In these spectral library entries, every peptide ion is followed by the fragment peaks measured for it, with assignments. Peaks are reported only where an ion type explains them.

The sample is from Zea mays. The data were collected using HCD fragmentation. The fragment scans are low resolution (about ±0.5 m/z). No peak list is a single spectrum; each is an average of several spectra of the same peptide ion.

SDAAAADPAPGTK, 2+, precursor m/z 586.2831
(385.2 12) (y4-NH3)
(398.2 10) (b5-H2O)
(402.3 81) (y4)
(552.4 6) (y6-H2O)
(570.4 100) (y6)
(571.4 16) (y6 13C)
(685.4 21) (y7)
(686.4 5) (y7 13C)
(756.5 34) (y8)
(757.5 9) (y8 13C)
(827.5 40) (y9)
(828.5 13) (y9 13C)
(969.6 6) (y11)
P(correct): 0.99